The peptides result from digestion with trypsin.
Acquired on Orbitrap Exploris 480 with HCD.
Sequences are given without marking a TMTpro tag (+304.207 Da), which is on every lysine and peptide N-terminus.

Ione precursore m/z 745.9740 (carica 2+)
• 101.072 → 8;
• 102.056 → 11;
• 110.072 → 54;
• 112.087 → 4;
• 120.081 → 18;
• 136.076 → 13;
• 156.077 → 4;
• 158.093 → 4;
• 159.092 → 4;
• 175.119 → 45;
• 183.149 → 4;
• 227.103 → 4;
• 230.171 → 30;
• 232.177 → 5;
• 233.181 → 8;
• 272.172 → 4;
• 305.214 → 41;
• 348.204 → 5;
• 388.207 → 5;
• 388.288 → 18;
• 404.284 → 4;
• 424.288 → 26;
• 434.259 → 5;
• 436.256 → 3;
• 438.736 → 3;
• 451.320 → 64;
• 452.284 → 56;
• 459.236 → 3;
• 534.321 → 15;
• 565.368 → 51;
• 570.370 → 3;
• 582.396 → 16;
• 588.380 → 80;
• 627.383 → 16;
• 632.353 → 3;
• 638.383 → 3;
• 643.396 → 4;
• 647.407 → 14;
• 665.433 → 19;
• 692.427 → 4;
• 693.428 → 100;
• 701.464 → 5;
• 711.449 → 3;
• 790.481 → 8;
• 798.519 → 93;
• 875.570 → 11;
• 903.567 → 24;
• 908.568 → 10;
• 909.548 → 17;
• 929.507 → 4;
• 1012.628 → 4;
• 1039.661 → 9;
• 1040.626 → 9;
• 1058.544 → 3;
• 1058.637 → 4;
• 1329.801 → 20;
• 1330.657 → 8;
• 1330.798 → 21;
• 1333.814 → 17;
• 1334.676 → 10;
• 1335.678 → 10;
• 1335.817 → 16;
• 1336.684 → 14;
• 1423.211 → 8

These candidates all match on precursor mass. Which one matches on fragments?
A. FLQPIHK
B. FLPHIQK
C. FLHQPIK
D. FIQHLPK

A, which is FLQPIHK. A count of matched b and y ions gives 11 for A, 5 for B, 5 for C and 7 for D.

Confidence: very high
Assignments:
imm. Q	101.072
imm. H	110.072
imm. F	120.081
tag ion	305.214
internal-PIH	348.204
a1	424.288
y1	451.320
b1	452.284
b2	565.368
y2-H2O	570.370
y2	588.380
a3	665.433
b3	693.428
y3	701.464
b4	790.481
y4	798.519
a5	875.570
b5	903.567
y5-NH3	909.548
a6	1012.628
y6	1039.661
b6	1040.626